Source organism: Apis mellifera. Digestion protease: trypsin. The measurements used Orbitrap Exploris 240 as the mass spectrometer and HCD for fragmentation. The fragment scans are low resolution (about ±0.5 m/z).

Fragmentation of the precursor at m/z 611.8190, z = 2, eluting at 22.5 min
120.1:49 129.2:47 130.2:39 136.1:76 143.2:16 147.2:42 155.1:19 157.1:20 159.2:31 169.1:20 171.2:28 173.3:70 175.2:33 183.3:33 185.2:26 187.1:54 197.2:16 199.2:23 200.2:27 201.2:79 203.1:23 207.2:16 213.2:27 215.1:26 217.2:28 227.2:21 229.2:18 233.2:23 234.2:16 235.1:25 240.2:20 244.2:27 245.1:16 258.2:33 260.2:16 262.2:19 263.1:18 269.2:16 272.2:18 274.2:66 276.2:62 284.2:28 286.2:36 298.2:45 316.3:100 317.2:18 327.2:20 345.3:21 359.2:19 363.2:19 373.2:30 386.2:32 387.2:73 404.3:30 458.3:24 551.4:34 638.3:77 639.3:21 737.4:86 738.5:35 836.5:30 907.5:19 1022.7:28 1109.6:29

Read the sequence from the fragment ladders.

Charge 2+ and m/z 611.8190 put the neutral mass of the precursor at 1221.623 Da.

We read the y series from the C-terminus, starting from water plus a proton (19.018):
y1 147.2: +128.2 = K/Q
y2 276.2: +129.0 = E
y3 404.3: +128.1 = K/Q
y4 551.4: +147.1 = F
y5 638.3: +86.9 = S
y6 737.4: +99.1 = V
y7 836.5: +99.1 = V
y8 907.5: +71.0 = A
y9 1022.7: +115.2 = D
y10 1109.6: +86.9 = S
End of the y ladder to MH+: 113.0 = L/I

b-ion ladder, read starting at the N-terminus, from a single proton (1.007):
b2 201.2: +200.2 = possibly A + E, or C + P, or L/I + S, or T + V (order not shown)
b3 316.3: +115.1 = D
b4 387.2: +70.9 = A

Sequence matched: LSDAVVSFQEK (theoretical mass 1221.624 Da). These steps cannot tell L from I or K from Q.

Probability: 0.99
Fragment annotation: imm(F) at 120.1 | y1-H2O at 129.2 | y1 at 147.2 | a2 at 173.3 | b2 at 201.2 | y2 at 276.2 | b3-H2O at 298.2 | b3 at 316.3 | a4 at 359.2 | b4 at 387.2 | y3 at 404.3 | a5 at 458.3 | y4 at 551.4 | y5 at 638.3 | y5 iso1 at 639.3 | y6 at 737.4 | y6 iso1 at 738.5 | y7 at 836.5 | y8 at 907.5 | y9 at 1022.7 | y10 at 1109.6